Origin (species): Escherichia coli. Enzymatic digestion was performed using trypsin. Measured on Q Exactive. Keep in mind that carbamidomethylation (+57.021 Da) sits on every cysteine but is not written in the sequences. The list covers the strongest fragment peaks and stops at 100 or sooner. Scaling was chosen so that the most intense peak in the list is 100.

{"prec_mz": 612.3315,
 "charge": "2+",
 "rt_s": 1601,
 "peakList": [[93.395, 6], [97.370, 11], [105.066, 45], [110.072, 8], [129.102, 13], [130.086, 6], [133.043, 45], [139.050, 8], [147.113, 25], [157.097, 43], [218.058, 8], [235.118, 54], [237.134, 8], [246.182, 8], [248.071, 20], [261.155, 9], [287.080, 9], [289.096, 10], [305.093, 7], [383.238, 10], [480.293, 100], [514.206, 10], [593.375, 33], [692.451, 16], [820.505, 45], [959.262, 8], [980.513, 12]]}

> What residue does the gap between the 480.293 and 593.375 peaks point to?
Delta = 113.082; match: leucine or isoleucine (L/I) (residue mass 113.084).

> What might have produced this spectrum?
VGSCGAVLPHVK
Confidence in the match: 0.99

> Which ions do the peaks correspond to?
147.113 -> y1 +K; 246.182 -> y2 +V; 383.238 -> y3 +H; 480.293 -> y4 +P; 593.375 -> y5 +L; 692.451 -> y6 +V; 820.505 -> y8 +GA; 157.097 -> b2 +VG; 130.086 -> y1-NH3; 514.206 -> b6-H2O; 129.102 -> a2; 218.058 -> int(CG); 235.118 -> int(PH); 237.134 -> int(HV); 248.071 -> int(SC); 287.080 -> int(GSC-H2O); 289.096 -> int(CGA); 305.093 -> int(GSC); 110.072 -> H immonium; 133.043 -> C(cam) immonium

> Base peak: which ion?
The annotation at m/z 480.293 is y4, which stands for the last 4 residues (PHVK), charge 1+.

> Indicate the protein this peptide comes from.
Purine nucleoside phosphorylase DeoD-type (deoD, P0ABP9), residues 89 to 100.

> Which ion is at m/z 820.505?
The ion observed at m/z 820.505 is y8. It represents the last 8 residues (GAVLPHVK), charge 1+.

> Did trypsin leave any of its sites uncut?
None were missed.